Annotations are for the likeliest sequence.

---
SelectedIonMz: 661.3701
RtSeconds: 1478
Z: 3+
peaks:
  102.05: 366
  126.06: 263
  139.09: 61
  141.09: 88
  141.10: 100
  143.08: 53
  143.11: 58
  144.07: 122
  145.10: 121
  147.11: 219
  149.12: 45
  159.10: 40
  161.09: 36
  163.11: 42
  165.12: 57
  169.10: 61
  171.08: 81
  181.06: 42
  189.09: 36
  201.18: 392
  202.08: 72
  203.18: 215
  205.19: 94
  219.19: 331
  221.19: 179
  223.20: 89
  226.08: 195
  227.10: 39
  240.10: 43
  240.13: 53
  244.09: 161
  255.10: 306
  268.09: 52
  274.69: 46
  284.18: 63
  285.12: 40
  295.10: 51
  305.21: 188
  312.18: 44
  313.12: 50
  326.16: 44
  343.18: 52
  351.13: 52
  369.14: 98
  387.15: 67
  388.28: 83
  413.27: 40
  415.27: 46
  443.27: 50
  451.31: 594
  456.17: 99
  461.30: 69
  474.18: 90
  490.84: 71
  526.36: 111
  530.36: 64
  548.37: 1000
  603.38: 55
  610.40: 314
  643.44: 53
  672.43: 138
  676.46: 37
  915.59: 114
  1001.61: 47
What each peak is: y1 at 451.31; y2 at 548.37; y2++ at 274.69; y3++ at 490.84; y4++ at 526.36; y6++ at 610.40; b1 at 144.07; b3 at 387.15; b4 at 474.18; y2-H2O at 530.36; b2-H2O at 255.10; b3-H2O at 369.14; b4-H2O at 456.17; int PAA at 240.13; int PAAK[+304.2054] at 672.43; imm. E at 102.05; intact tag at 305.21
Peptide call: [+42.0106]-TENSTSTPAAK[+304.2054]PK[+304.2054] (99%)
Mods: acetylation on the N-terminus, an iTRAQ 8-plex tag on K11 and an iTRAQ 8-plex tag on K13; Formula: C71[13C]14H144N22[15N]2O29; Calculated mass: 1981.0941 Da; Precursor mass error: -2.9 ppm; Share of listed intensity explained: 47%; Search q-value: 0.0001; Protein match: Histone H1.0 (H1-0, A0A452DNW2); Position in protein: 2-14; Protein's organism: Capra hircus; Observed mass: 1981.088 Da

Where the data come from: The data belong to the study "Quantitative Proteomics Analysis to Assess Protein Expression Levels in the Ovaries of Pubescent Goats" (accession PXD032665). The biological source of the sample is Capra hircus. The sample was digested using trypsin. Mass spectrometer used: Q Exactive HF.